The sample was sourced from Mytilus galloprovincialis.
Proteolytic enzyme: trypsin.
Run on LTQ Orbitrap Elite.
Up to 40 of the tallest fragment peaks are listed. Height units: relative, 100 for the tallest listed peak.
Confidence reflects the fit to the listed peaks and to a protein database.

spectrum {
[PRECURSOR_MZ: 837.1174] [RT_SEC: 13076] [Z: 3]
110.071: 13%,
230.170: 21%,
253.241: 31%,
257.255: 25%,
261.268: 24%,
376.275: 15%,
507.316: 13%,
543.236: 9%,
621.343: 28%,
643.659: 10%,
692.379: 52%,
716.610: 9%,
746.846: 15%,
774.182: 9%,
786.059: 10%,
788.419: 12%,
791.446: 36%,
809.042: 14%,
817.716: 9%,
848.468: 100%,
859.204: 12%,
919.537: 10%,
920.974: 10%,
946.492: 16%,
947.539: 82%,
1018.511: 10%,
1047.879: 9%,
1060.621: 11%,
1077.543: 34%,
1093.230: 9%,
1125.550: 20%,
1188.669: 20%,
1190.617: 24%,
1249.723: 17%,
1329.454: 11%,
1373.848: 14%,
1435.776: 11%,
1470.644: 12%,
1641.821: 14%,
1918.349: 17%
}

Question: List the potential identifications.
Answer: (tmt)-DLYAVGVLQMIMGTGSHMK(tmt)
Certainty: almost certain

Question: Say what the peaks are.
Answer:
immonium H 110.071
tag ion 230.170
y1 376.275
y2 507.316
b3 621.343
b4 692.379
y5 788.419
b5 791.446
b6 848.468
a7 919.537
y7 946.492
b7 947.539
b8 1060.621
y8 1077.543
b9 1188.669
y9 1190.617

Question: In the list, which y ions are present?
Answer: y1, y2, y5, y7, y8 and y9.